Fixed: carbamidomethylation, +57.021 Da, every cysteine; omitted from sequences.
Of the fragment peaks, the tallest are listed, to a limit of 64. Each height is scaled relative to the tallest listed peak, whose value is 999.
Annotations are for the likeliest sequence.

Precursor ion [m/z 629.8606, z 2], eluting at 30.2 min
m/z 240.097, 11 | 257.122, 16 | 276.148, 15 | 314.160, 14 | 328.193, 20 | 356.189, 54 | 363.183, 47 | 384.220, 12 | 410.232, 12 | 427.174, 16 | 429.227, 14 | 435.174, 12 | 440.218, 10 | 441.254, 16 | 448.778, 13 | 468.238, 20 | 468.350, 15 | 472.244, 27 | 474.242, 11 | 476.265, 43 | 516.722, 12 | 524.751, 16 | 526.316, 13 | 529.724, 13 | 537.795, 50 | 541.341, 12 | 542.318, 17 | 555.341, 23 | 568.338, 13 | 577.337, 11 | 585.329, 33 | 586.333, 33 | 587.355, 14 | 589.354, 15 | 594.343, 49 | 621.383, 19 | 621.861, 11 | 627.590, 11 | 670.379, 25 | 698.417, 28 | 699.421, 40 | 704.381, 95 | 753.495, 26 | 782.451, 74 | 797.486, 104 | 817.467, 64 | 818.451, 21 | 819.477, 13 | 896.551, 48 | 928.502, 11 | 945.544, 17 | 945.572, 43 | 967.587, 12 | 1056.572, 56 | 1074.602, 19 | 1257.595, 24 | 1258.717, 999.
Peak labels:
363.183 → y3
476.265 → y4
589.354 → y5
704.381 → y6
817.467 → y7
945.572 → y8
1074.602 → y9
594.343 → y10(2+)
555.341 → b5
670.379 → b6
896.551 → b8
448.778 → b8(2+)
1258.717 → parent
Best candidate: AIEKLDIISEK [very strong]
Molecular formula: C56H99N13O19
Monoisotopic mass: 1257.7180 Da
Error: -9.0 ppm
Cleavages seen: 8 of 10
Neutral mass: 1257.707 Da
Order not shown by the fragments: S9-K11

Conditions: Digest: trypsin.